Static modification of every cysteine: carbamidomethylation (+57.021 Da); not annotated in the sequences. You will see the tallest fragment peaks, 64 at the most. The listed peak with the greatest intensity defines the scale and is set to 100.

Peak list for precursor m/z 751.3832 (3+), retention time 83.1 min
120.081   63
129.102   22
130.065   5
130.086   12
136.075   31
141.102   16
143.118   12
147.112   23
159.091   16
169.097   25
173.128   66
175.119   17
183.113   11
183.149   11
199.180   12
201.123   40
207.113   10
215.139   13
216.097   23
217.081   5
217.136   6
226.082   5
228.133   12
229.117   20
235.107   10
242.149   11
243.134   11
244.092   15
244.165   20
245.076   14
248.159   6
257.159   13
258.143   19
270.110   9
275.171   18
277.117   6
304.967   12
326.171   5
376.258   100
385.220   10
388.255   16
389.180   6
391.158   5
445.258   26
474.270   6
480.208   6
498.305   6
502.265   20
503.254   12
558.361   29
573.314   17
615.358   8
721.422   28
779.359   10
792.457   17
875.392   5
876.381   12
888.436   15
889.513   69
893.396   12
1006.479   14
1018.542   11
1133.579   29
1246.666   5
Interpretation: SLSQSFENLLDEPAYGLIQK - 0.99
Mods: none
Precursor error: -4.2 ppm
Source protein: TBC1 domain family member 15 (Tbc1d15, Q9CXF4)
Residues: 201-220
Measured neutral mass: 2251.128 Da
Order taken from the database: S1-L2, S3-E7, G16-L17
Assigned peaks:
* 147.112 = y1+
* 275.171 = y2+
* 388.255 = y3+
* 558.361 = y5+
* 721.422 = y6+
* 792.457 = y7+
* 889.513 = y8+
* 445.258 = y8++
* 1018.542 = y9+
* 1133.579 = y10+
* 1246.666 = y11+
* 201.123 = b2+
* 779.359 = b7+
* 893.396 = b8+
* 1006.479 = b9+
* 129.102 = y1-H2O+
* 130.086 = y1-NH3+
* 257.159 = y2-H2O+
* 258.143 = y2-NH3+
* 183.113 = b2-H2O+
* 875.392 = b8-H2O+
* 173.128 = a2+
* 141.102 = int(PA-CO)
* 169.097 = int(PA)
* 207.113 = int(SF-CO)
* 216.097 = int(SQ)
* 217.081 = int(DE-CO)
* 226.082 = int(EN-H2O)
* 228.133 = int(NL)
* 229.117 = int(LD)
* 235.107 = int(SF)
* 242.149 = int(IQ)
* 244.092 = int(EN)
* 245.076 = int(DE)
* 277.117 = int(FE)
* 389.180 = int(PAYG)
* 391.158 = int(FEN)
* 502.265 = int(PAYGL)
* 120.081 = imm. F
* 136.075 = imm. Y

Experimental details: Organism of origin: Mus musculus. Recorded for this sample: material: male germ cells; fraction: fraction 3. Protease used: trypsin. Precursors were fragmented using HCD; instrument: Q Exactive HF.